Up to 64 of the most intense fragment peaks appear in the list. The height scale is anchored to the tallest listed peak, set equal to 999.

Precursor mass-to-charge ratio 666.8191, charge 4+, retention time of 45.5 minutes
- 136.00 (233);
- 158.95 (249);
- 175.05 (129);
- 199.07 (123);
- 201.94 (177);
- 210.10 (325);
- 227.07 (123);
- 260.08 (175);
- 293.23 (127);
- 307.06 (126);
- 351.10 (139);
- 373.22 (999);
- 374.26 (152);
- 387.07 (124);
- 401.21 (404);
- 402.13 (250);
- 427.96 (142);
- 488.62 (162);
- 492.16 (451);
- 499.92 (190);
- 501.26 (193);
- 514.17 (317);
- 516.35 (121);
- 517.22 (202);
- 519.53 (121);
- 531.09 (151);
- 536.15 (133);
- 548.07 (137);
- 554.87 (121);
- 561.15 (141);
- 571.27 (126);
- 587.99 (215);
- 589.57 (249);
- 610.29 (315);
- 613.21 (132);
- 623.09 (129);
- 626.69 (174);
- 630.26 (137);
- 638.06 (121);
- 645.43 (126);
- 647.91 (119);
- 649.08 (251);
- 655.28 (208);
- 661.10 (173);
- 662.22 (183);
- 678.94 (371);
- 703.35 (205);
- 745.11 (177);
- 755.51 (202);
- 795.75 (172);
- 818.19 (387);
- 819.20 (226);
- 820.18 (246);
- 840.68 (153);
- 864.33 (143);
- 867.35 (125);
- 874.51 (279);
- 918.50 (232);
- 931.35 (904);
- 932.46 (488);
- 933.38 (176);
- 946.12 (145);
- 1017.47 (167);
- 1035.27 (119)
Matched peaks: nothing assigned
Candidate: none found

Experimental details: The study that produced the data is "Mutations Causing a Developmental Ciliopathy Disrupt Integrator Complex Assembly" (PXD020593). Species listed for the study: Drosophila melanogaster and Homo sapiens. Experimental condition: strain: S2. Digestion protease: trypsin. Measurements were performed with Orbitrap Fusion as the instrument. Fragments were measured at unit resolution, so match them within 0.5 m/z.